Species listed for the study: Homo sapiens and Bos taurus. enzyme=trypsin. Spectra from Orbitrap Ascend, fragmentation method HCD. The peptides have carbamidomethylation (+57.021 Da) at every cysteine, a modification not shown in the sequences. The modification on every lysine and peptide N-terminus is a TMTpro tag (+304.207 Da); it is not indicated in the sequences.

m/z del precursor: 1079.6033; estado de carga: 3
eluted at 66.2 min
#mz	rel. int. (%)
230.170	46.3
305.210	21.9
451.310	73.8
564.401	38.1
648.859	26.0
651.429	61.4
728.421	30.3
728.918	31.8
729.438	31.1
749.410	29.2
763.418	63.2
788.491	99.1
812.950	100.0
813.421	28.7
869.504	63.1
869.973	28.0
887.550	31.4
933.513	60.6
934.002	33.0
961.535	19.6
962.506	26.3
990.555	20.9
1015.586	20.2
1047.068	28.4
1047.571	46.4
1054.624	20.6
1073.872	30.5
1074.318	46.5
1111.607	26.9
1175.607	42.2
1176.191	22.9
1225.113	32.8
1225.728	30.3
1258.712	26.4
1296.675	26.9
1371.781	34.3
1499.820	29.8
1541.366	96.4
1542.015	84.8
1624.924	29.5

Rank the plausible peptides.
SDKDLETQVIQLNEQVHSLK
How sure: near certain, 99%

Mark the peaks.
451.310 = y1 | 564.401 = y2 | 648.859 = b6++ | 651.429 = y3 | 763.418 = b8++ | 788.491 = y4 | 812.950 = b9++ | 869.504 = b10++ | 887.550 = y5 | 933.513 = b11++ | 1047.068 = b13++ | 1047.571 = b13++ M+1 | 1111.607 = b14++ | 1258.712 = y8 | 1371.781 = y9 | 1499.820 = y10 | 1624.924 = b9

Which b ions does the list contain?
b6, b8, b9, b10, b11, b13 and b14.

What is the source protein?
Microtubule-associated protein RP/EB family member 2 (MAPRE2, Q15555, Homo sapiens), residues 236 to 255; it is shared, with other genes numbering 1.